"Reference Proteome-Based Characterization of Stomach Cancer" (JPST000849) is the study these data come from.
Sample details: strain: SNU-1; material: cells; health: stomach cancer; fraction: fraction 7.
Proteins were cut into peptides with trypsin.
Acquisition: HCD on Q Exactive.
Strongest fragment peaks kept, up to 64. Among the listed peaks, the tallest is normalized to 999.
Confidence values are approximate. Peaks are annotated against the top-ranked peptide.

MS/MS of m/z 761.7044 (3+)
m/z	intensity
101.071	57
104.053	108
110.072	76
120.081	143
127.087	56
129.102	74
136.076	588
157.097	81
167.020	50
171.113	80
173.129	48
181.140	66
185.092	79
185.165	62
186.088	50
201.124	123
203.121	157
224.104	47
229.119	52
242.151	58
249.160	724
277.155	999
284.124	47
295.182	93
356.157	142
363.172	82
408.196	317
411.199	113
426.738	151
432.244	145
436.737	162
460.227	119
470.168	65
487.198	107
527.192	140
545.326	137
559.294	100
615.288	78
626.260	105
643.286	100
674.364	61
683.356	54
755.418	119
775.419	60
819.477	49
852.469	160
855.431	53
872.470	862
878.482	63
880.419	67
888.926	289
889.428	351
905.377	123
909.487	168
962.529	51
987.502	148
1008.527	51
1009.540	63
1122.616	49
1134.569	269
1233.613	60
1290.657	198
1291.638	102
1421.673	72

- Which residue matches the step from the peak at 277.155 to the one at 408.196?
  The observed gap, 131.041, agrees with the residue mass of methionine (M), 131.040.

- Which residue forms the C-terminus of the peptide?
  Arginine, symbol R.

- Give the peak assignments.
  277.155 = b2, 872.470 = y7, 249.160 = a2, 136.076 = imm Y, 889.428 = y16^2+ iso1, 408.196 = b3, 888.926 = y16^2+, 1134.569 = y9, 1290.657 = y11, 436.737 = y7^2+, 987.502 = y8, 432.244 = y3, 120.081 = imm F, 356.157 = int PSGN, 545.326 = y4, 104.053 = imm M, 487.198 = int PSGNM, 295.182 = y2, 157.097 = int GV, 185.092 = int PS, 110.072 = imm H, 129.102 = int GV-CO, 1421.673 = y12, 880.419 = y16-NH3^2+, 181.140 = y1, 674.364 = y5, 775.419 = y6, 855.431 = y7-NH3

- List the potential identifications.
  YIMVPSGNMGVFDPTEIHNR(+6.02)
Confidence: high, 99%

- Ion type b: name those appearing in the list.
  b2 and b3.

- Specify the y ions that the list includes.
  y1, y2, y3, y4, y5, y6, y7, y8, y9, y11, y12 and y16.